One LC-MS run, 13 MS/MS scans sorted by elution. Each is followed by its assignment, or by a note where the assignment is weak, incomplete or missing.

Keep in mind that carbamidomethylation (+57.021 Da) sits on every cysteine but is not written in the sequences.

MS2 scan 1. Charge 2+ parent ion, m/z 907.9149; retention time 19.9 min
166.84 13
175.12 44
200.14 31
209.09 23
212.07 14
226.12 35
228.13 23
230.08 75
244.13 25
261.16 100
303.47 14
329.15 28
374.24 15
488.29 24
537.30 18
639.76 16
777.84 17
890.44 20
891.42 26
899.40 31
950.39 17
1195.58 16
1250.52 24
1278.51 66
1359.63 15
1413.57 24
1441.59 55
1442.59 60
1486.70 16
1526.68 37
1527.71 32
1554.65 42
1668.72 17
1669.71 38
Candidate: DNVYEERENEYINK
Confidence in the match: 0.90
Lower-ranked matches: nothing close
Peak labels:
| m/z | ion |
|---|---|
| 261.16 | y2 |
| 230.08 | b2 |
| 1278.51 | b10 |
| 1442.59 | b11 isotope |
| 1441.59 | b11 |
| 1554.65 | b12 |
| 1526.68 | a12 |
| 200.14 | IN-CO internal |
| 899.40 | precursor-NH3++ |
| 329.15 | b3 |
| 891.42 | y7-H2O |
| 244.13 | y2-NH3 |
| 1250.52 | a10 |
| 228.13 | IN internal |
| 537.30 | y4 |
| 777.84 | b12++ |
| 1668.72 | b13 |
| 639.76 | b10++ |
| 1486.70 | y11 |
| 374.24 | y3 |
| 212.07 | b2-H2O |

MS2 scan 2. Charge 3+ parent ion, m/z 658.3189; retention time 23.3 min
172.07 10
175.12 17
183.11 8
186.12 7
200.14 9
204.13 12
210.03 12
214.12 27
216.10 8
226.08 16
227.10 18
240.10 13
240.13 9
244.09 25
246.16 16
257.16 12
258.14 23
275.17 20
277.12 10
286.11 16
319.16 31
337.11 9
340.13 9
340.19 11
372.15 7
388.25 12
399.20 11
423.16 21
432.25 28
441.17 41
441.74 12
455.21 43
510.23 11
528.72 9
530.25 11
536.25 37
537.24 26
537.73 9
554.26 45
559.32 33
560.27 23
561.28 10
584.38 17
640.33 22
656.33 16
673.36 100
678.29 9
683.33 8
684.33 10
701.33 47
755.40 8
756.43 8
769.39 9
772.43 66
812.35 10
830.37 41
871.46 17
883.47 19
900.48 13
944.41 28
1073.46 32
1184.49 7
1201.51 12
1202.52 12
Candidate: DSHTIFENEQVNGNIQK
Confidence in the match: 0.99
Lower-ranked matches: nothing close
Peak labels:
| m/z | ion |
|---|---|
| 673.36 | y6 |
| 772.43 | y7 |
| 701.33 | b6 |
| 554.26 | b5 |
| 830.37 | b7 |
| 441.17 | b4 |
| 536.25 | b5-H2O |
| 559.32 | y5 |
| 1073.46 | b9 |
| 944.41 | b8 |
| 214.12 | VN internal |
| 244.09 | EN internal |
| 258.14 | y2-NH3 |
| 423.16 | b4-H2O |
| 275.17 | y2 |
| 883.47 | y8-NH3 |
| 226.08 | EN-H2O internal |
| 656.33 | y6-NH3 |
| 286.11 | NGN internal |
| 900.48 | y8 |
| 1202.52 | b10 isotope |
| 1201.51 | b10 |
| 257.16 | y2-H2O |
| 388.25 | y3 |
| 399.20 | QVNG internal |
| 172.07 | NG internal |
| 277.12 | FE internal |
| 340.13 | b3 |
| 528.72 | b9-NH3++ |
| 216.10 | EN-CO internal |
| 755.40 | y7-NH3 |
| 1184.49 | b10-NH3 |
| 372.15 | NEQ internal |
| 186.12 | VN-CO internal |

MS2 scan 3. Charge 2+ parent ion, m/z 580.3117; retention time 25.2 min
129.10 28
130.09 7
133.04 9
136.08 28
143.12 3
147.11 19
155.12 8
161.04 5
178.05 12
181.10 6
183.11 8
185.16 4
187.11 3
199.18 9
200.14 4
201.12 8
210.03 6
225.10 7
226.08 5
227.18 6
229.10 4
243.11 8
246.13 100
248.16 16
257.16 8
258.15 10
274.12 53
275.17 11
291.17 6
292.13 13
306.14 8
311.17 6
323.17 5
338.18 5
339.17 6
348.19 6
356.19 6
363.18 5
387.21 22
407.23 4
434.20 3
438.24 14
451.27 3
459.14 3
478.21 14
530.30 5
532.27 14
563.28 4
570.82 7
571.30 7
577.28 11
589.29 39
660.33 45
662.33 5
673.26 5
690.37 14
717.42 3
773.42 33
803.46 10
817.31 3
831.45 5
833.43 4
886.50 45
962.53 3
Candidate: CILLAGPSGSGK
Confidence in the match: 0.98
Lower-ranked matches: nothing close
Peak labels:
| m/z | ion |
|---|---|
| 246.13 | a2 |
| 274.12 | b2 |
| 886.50 | y10 |
| 660.33 | y8 |
| 589.29 | y7 |
| 773.42 | y9 |
| 129.10 | y1-H2O |
| 387.21 | b3 |
| 147.11 | y1 |
| 532.27 | y6 |
| 199.18 | IL-CO internal |
| 133.04 | a1 |
| 130.09 | y1-NH3 |
| 571.30 | precursor-H2O++ |
| 227.18 | IL internal |
| 348.19 | y4 |
| 291.17 | y3 |
| 187.11 | y2-NH3 |
Probable second peptide in the scan: QNIIIVDDTK, charge 2, m/z 579.82; its peaks: b2 243.11, y2 248.16, b3 356.19, y4 478.21, y5 577.28, y6 690.37, y7 803.46

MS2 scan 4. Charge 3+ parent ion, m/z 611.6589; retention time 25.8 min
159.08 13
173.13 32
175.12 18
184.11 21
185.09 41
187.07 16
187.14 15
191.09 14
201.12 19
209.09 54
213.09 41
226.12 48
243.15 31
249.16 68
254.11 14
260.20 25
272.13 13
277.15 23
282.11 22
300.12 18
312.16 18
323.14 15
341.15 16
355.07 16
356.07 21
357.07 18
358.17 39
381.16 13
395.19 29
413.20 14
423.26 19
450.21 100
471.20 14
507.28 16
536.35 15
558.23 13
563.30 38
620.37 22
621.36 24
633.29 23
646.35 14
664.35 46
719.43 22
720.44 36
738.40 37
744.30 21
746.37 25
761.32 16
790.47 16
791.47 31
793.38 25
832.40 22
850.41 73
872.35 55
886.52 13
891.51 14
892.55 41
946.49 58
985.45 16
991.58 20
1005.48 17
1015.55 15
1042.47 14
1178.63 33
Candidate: NKDPSIYENHVLYLK
Confidence in the match: 0.99
Lower-ranked matches: nothing close
Peak labels:
| m/z | ion |
|---|---|
| 226.12 | b2-NH3 |
| 358.17 | b3 |
| 738.40 | y12++ |
| 1178.63 | y9 |
| 243.15 | b2 |
| 260.20 | y2 |
| 423.26 | y3 |
| 341.15 | b3-NH3 |
| 1015.55 | y8 |
| 536.35 | y4 |
| 646.35 | y10++ |
| 886.52 | y7 |
Probable second peptide in the scan: ETVTAVLSTTAK, charge 2, m/z 610.84; its peaks: y5 507.28, y6 620.37, y7 719.43, y8 790.47

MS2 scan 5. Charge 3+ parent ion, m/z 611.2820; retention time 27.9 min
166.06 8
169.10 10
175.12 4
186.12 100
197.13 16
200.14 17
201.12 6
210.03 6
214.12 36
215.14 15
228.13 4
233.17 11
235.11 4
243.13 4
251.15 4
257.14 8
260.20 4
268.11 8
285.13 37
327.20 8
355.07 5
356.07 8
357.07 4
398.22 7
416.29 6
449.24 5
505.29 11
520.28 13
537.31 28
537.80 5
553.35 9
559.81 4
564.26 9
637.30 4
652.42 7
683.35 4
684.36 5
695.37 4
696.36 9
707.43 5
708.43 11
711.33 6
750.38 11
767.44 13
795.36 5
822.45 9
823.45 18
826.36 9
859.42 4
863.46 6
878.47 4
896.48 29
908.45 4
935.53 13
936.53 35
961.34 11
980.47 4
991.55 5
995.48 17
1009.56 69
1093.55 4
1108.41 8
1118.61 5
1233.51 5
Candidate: EIDLKDYEDFDNSTK
Confidence in the match: 0.90
Lower-ranked matches: nothing close
Peak labels:
| m/z | ion |
|---|---|
| 215.14 | a2 |
| 564.26 | y5 |
| 826.36 | y7 |
| 696.36 | b6-H2O |
| 711.33 | y6 |
| 449.24 | y4 |
| 795.36 | y13++ |
| 1233.51 | y10 |
| 243.13 | b2 |
| 859.42 | b7-H2O |
Probable second peptide in the scan: NVLEDVHGVLK, charge 2, m/z 611.84; its peaks: b2 214.12, y2 260.20, b3 327.20, y4 416.29, y5 553.35, y6 652.42, y7 767.44, y8 896.48

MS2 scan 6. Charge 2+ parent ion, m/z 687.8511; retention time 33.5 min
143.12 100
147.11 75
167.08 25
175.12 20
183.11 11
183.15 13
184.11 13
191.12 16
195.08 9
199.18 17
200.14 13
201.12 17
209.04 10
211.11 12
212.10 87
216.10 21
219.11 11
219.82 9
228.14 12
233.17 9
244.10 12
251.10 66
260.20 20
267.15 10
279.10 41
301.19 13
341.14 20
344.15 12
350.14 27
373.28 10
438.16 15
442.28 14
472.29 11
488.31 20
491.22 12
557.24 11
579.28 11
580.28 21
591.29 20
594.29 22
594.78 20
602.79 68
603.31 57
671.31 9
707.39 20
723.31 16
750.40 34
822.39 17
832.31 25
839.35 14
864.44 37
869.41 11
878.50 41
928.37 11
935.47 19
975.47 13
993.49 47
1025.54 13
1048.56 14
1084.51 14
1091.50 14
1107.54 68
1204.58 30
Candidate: GIPNENFDDLLK
Confidence in the match: 0.99
Lower-ranked matches: nothing close
Peak labels:
| m/z | ion |
|---|---|
| 143.12 | a2 |
| 147.11 | y1 |
| 602.79 | y10++ |
| 1107.54 | y9 |
| 993.49 | y8 |
| 864.44 | y7 |
| 750.40 | y6 |
| 1204.58 | y10 |
| 594.29 | y10-NH3++ |
| 260.20 | y2 |
| 488.31 | y4 |
| 341.14 | PNE internal |
| 975.47 | y8-H2O |
| 491.22 | FDDL internal |
| 344.15 | DDL internal |
| 373.28 | y3 |

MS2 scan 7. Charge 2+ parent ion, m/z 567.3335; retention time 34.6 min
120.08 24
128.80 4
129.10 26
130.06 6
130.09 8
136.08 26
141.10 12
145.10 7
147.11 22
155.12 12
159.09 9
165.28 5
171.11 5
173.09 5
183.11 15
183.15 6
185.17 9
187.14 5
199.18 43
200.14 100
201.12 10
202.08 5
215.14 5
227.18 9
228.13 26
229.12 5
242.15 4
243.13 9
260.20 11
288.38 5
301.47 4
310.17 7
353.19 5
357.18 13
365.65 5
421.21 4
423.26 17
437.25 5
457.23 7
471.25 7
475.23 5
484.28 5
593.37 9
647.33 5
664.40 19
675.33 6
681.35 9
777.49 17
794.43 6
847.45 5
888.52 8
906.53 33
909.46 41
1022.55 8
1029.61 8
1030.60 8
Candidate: NIELAGIYLK
Confidence in the match: 0.99
Lower-ranked matches: nothing close
Peak labels:
| m/z | ion |
|---|---|
| 200.14 | a2 |
| 906.53 | y8 |
| 136.08 | immonium Y |
| 129.10 | y1-H2O |
| 228.13 | b2 |
| 147.11 | y1 |
| 664.40 | y6 |
| 423.26 | y3 |
| 777.49 | y7 |
| 357.18 | b3 |
| 260.20 | y2 |
| 243.13 | IE internal |
| 593.37 | y5 |
| 130.09 | y1-NH3 |
| 888.52 | y8-H2O |
| 215.14 | IE-CO internal |
| 171.11 | GI internal |
| 242.15 | LAG internal |

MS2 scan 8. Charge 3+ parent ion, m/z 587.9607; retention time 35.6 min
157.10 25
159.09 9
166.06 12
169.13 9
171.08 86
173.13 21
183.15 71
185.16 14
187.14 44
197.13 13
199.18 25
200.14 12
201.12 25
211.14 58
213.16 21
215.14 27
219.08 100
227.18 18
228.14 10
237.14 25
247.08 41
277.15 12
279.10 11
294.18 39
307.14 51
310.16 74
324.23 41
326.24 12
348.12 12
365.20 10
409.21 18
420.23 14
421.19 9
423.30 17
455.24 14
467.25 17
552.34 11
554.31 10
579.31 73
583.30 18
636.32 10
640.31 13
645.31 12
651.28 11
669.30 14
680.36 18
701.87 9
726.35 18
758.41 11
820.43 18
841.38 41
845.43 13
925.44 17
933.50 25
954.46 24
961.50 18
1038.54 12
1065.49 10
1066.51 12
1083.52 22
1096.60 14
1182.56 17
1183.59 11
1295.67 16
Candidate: DMLLNHLNDIYICK
Confidence in the match: 0.99
Lower-ranked matches: nothing close
Peak labels:
| m/z | ion |
|---|---|
| 219.08 | a2 |
| 307.14 | y2 |
| 247.08 | b2 |
| 583.30 | y4 |
| 925.44 | y7 |
| 455.24 | b4-H2O |
| 420.23 | y3 |
| 1038.54 | y8 |
| 1066.51 | b9 |
| 645.31 | y10++ |
| 758.41 | y12++ |
| 365.20 | LNH internal |
| 636.32 | y10-H2O++ |
| 701.87 | y11++ |

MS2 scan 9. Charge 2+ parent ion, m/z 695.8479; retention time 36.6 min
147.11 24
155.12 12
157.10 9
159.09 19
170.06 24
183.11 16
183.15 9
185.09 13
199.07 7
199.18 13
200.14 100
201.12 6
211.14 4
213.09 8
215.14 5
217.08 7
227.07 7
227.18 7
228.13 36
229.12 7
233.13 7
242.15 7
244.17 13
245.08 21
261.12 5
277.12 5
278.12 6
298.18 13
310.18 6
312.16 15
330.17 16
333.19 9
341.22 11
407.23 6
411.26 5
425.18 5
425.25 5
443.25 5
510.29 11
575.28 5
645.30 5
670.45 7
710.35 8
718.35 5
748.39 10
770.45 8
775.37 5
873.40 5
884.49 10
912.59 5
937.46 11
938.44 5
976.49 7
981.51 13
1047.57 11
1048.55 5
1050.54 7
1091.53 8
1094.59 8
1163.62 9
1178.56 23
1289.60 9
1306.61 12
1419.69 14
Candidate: EDVYNFISLYK
Confidence in the match: 0.90
Lower-ranked matches: nothing close
Peak labels:
| m/z | ion |
|---|---|
| 147.11 | y1 |
| 245.08 | b2 |
| 510.29 | y4 |
| 884.49 | y7 |
| 770.45 | y6 |
| 227.07 | b2-H2O |
| 217.08 | a2 |
| 310.18 | y2 |

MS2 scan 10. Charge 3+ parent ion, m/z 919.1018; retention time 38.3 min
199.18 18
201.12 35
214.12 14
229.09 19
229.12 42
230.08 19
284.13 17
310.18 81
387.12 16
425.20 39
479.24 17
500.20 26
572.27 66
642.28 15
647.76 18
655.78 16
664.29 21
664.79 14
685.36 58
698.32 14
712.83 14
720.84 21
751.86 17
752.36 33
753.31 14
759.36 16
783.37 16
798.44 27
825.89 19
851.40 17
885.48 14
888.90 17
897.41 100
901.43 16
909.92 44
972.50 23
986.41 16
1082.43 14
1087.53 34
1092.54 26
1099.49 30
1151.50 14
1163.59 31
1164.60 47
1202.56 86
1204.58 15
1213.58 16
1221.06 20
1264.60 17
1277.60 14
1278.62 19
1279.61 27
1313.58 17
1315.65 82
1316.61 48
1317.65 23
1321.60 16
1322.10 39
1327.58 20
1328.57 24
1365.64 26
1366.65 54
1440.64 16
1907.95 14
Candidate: IDNNDNYIHNNIIDDSSILFDYK
Confidence in the match: 0.99
Lower-ranked matches: nothing close
Peak labels:
| m/z | ion |
|---|---|
| 1202.56 | y10 |
| 1315.65 | y11 |
| 310.18 | y2 |
| 572.27 | y4 |
| 685.36 | y5 |
| 229.12 | b2 |
| 1322.10 | y22++ isotope |
| 425.20 | y3 |
| 201.12 | a2 |
| 1087.53 | y9 |
| 1099.49 | b9 |
| 798.44 | y6 |
| 1092.54 | y18++ |
| 972.50 | y8 |
| 664.29 | b11++ |
| 720.84 | b12++ |
| 1327.58 | b11 |
| 230.08 | DN internal |
| 229.09 | NN internal |
| 825.89 | b14-H2O++ |
| 479.24 | IHNN internal |
| 1321.60 | y22++ |
| 655.78 | b11-NH3++ |
| 1440.64 | b12 |
| 885.48 | y7 |

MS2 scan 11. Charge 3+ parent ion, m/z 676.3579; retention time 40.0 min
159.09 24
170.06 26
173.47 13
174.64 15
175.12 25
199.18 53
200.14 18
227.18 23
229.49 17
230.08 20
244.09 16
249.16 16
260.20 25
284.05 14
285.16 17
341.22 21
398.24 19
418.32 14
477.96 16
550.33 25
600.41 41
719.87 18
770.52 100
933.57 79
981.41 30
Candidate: MKNEFEDSIYGINLLIK
Confidence in the match: 0.90
Lower-ranked matches: nothing close
Peak labels:
| m/z | ion |
|---|---|
| 770.52 | y7 |
| 933.57 | y8 |
| 199.18 | LL-CO internal |
| 600.41 | y5 |
| 981.41 | b8 |
| 260.20 | y2 |
| 227.18 | LL internal |
| 398.24 | GINL internal |
| 285.16 | GIN internal |
| 244.09 | NE internal |

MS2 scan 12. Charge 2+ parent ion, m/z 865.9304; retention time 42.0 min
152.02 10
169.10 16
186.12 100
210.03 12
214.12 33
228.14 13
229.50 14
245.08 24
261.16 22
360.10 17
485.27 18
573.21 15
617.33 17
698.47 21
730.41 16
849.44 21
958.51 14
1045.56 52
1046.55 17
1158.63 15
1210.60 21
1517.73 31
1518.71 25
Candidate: NVDDEISDILNEINK
Confidence in the match: 0.99
Lower-ranked matches: nothing close
Peak labels:
| m/z | ion |
|---|---|
| 186.12 | a2 |
| 1045.56 | y9 |
| 214.12 | b2 |
| 1517.73 | y13 |
| 245.08 | DE internal |
| 261.16 | y2 |
| 485.27 | y4-H2O |
| 617.33 | y5 |
| 730.41 | y6 |
| 1158.63 | y10 |
| 573.21 | b5 |
| 958.51 | y8 |
| 228.14 | LN internal |

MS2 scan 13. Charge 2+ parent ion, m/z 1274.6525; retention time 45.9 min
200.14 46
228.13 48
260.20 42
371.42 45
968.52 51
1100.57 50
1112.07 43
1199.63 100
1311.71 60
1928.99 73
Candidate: NIETYFNNQLIVMGYNNFILK
Confidence in the match: 0.60
Lower-ranked matches: nothing close
Peak labels:
| m/z | ion |
|---|---|
| 1311.71 | y11 |
| 968.52 | y8 |
| 228.13 | b2 |
| 200.14 | a2 |
| 260.20 | y2 |

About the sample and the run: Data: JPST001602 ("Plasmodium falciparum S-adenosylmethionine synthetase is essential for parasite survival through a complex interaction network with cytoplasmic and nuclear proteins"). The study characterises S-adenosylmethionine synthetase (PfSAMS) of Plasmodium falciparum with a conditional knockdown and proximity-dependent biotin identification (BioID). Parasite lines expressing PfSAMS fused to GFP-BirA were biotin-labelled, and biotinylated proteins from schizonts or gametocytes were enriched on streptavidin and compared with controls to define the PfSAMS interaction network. Recorded for this sample: organism: Plasmodium falciparum; strain: NF54; extract: streptavidin pull-down of biotinylated proteins; method: nanoLC-MS/MS Orbitrap Exploris 480 DDA positive mode. For digestion, trypsin was used. Fragmentation was done with HCD.